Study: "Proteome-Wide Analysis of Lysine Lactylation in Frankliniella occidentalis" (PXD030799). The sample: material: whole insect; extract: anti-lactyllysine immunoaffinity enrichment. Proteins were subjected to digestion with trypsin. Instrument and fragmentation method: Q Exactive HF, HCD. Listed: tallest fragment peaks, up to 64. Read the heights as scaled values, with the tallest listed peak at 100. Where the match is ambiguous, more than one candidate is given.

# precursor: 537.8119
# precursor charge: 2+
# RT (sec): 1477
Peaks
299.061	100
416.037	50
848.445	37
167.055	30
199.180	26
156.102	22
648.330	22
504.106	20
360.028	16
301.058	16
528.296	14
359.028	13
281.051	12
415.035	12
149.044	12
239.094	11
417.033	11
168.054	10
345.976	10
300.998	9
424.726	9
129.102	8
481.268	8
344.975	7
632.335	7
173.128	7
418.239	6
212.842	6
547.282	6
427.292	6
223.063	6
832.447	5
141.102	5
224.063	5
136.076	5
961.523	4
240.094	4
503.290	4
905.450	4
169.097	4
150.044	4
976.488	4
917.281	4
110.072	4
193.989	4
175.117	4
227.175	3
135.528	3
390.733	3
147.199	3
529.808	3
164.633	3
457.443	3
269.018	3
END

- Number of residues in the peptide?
  9 residues long.

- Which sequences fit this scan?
  IIK(lac)TEGVSR
Match confidence: 90%

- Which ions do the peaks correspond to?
  848.445 → y7
199.180 → a2
648.330 → y6
424.726 → y7²⁺
481.268 → y8²⁺
418.239 → y4
547.282 → y5
427.292 → b3
961.523 → y8
175.117 → y1
227.175 → b2

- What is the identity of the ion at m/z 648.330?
  m/z 648.330 is due to y6, that is, the last 6 residues (TEGVSR), charge 1+.

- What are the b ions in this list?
  b2 and b3.

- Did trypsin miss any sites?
  Zero.